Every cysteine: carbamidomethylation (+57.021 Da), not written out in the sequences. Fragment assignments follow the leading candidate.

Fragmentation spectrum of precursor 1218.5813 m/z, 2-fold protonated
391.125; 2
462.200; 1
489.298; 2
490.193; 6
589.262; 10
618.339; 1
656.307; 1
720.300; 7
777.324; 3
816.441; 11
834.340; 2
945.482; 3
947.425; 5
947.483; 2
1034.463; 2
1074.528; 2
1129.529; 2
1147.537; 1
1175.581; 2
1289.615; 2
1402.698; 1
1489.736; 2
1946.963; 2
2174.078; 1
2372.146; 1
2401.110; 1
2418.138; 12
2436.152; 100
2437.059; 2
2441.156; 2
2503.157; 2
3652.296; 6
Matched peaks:
- y4, 489.298
- y5 +E, 618.339
- y7 +PT, 816.441
- y8 +E, 945.482
- y9 +E, 1074.528
- y10 +T, 1175.581
- y11 +N, 1289.615
- y12 +L, 1402.698
- y13 +S, 1489.736
- y18, 1946.963
- y20 +QV, 2174.078
- b3 +DM(+15.99)Q, 391.125
- b4 +V, 490.193
- b5 +V, 589.262
- b6 +M, 720.300
- b7 +G, 777.324
- b8 +G, 834.340
- b9 +L, 947.425
- b10 +S, 1034.463
- b11 +L, 1147.537
- b6-CH4SO, 656.307
- b11-H2O, 1129.529
- a4, 462.200
- precursor, 2436.152
Interpretation: DM(+15.99)QVVMGGLSLNTEEPTEQTIK [firm]
PTMs: oxidation on M2
Elemental formula: C101H170N26O39S2
Calculated mass: 2435.1560 Da
Precursor error: -3.3 ppm
Explained intensity: 86%
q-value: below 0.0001
Source protein: trypsin (habp2, A0A8D0D7H9)
Position in protein: 439-460

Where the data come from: Proteins were proteolysed with trypsin. The mass spectrometer used for acquisition was timsTOF Pro.